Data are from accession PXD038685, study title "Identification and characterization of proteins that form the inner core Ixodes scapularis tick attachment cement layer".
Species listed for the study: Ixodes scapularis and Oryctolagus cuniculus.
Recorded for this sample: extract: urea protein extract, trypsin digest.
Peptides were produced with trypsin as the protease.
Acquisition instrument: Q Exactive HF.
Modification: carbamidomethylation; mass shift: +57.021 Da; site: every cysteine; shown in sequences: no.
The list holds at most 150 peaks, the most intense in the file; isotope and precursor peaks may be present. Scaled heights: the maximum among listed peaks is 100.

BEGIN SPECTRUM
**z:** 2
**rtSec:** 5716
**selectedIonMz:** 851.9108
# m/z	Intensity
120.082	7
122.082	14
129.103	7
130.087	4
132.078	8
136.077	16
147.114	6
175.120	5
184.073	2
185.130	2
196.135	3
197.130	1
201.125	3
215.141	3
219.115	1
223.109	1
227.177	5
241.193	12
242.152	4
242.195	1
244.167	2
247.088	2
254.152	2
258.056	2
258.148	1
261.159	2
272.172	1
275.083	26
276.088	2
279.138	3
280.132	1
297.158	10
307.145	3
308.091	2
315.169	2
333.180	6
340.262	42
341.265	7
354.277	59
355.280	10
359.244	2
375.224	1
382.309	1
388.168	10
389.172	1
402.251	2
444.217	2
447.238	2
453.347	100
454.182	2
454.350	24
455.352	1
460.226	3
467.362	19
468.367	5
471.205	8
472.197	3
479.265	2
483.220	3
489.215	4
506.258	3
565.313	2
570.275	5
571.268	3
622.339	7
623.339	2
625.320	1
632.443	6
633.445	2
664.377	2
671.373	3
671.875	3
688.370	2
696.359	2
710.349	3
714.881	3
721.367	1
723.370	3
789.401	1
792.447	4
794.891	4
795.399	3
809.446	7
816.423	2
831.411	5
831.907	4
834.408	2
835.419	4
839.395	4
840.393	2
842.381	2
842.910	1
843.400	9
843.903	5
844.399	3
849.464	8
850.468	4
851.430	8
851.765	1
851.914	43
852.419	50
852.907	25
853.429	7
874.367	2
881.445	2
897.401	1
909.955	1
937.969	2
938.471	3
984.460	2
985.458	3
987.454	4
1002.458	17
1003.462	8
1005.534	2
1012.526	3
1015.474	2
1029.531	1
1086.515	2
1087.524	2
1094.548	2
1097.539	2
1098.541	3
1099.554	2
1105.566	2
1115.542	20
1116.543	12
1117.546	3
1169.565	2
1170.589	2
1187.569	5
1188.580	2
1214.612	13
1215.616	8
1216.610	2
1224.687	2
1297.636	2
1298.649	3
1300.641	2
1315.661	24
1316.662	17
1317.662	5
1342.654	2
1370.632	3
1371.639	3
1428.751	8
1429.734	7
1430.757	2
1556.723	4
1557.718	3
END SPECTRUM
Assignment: NCITVIYENLQGEK and a sodium ion in place of a proton (+21.982 Da), position not fixed by the fragments
Probability: 0.90
Other candidates: none
Source protein: Secreted cystatin, putative (8053082, B7PKZ0)
Species: Ixodes scapularis
Observed mass: 1701.807 Da
Fragment assignments: 129.103: y1-18, 130.087: y1-17, 136.077: imm Y, 147.114: y1, 247.088: a2, 258.056: b2-17, 258.148: y2-18, 275.083: b2, 276.088: b2 13C, 315.169: y3-18, 333.180: y3, 388.168: b3, 389.172: b3 13C, 444.217: y4-17, 471.205: b4-18, 489.215: b4, 570.275: b5-18, 688.370: y6, 714.881: y12^2+, 794.891: y13^2+, 795.399: y13^2+ 13C, 839.395: y7, 840.393: y7 13C, 842.910: precursor-18^2+, 843.400: precursor-17^2+, 843.903: precursor-17^2+ 13C, 844.399: precursor-17^2+ 13C2, 851.914: precursor^2+, 852.419: precursor^2+ 13C, 1002.458: y8, 1003.462: y8 13C, 1097.539: y9-18, 1098.541: y9-18 13C, 1115.542: y9, 1116.543: y9 13C, 1117.546: y9 13C2, 1214.612: y10, 1215.616: y10 13C, 1216.610: y10 13C2, 1315.661: y11, 1316.662: y11 13C, 1317.662: y11 13C2, 1428.751: y12, 1556.723: b13, 1557.718: b13 13C